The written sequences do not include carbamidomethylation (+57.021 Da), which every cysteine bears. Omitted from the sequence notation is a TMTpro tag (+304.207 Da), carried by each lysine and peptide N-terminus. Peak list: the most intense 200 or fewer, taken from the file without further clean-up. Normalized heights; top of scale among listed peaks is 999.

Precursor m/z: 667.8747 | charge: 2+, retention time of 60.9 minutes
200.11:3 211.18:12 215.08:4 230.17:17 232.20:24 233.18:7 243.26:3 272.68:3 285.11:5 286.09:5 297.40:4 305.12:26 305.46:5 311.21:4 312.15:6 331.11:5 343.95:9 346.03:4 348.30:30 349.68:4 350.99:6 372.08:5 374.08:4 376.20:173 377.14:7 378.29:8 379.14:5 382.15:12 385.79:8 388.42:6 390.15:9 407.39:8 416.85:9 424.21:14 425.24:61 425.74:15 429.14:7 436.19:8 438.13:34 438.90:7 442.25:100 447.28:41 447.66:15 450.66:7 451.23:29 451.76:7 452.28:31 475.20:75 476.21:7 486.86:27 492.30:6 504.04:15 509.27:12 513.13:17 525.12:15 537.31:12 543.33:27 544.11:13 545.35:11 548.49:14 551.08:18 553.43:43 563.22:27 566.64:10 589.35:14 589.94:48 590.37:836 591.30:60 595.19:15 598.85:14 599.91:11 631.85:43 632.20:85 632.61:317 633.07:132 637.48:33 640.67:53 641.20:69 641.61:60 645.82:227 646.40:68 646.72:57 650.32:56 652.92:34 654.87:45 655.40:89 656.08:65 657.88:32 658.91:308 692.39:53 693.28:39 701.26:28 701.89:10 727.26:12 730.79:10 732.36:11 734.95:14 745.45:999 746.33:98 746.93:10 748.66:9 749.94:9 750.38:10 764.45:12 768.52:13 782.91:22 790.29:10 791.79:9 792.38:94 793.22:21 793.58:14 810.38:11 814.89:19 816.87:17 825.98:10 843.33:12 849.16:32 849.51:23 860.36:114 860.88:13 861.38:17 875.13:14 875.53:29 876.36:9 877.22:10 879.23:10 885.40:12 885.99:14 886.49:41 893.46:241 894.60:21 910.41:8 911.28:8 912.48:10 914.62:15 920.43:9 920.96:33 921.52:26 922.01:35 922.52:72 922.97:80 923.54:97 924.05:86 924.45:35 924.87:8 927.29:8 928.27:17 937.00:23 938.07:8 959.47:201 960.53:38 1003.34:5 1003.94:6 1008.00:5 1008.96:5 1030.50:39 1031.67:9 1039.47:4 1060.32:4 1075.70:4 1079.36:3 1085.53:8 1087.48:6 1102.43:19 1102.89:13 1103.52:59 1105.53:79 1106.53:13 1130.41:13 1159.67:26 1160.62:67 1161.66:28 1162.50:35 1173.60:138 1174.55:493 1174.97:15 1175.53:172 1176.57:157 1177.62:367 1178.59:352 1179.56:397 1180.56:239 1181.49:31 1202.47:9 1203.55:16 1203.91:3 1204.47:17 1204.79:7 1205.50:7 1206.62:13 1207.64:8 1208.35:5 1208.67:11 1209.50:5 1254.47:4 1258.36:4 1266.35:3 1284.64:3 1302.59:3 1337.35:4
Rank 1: AVDAMTPIGR
Est. probability: 0.99
Other possibilities: none in contention
Chemical formula: C51[13C]7H100N14[15N]2O17S
Monoisotopic mass: 1333.7349 Da
Precursor mass error: -0.0 ppm
Cleavages seen: 7 of 9
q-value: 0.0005
From protein: ATP synthase subunit alpha (atpA, A0ABY3WLA3)
Location: 156-165
Marked peaks:
232.20 → y2
442.25 → y4
543.33 → y5
745.45 → y7
860.36 → y8
959.47 → y9
376.20 → b1
475.20 → b2
590.37 → b3
792.38 → b5
893.46 → b6
1103.52 → b8
1160.62 → b9
425.24 → y4-NH3
875.53 → b6-H2O
348.30 → a1
447.28 → a2
658.91 → precursor-H2O++
377.14 → b1 isotope
476.21 → b2 isotope
591.30 → b3 isotope
746.33 → y7 isotope
793.22 → b5 isotope
876.36 → b6-H2O isotope
894.60 → b6 isotope
960.53 → y9 isotope
1161.66 → b9 isotope

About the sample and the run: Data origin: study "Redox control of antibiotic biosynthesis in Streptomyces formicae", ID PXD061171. Origin (species): Streptomyces formicae. Experimental condition: material: whole-cell biomass; medium: SFM agar; time: 5 days growth. The proteins underwent trypsin digestion. Spectra were acquired by CID fragmentation; the instrument was Orbitrap Eclipse. Fragments were measured at unit resolution, so match them within 0.5 m/z.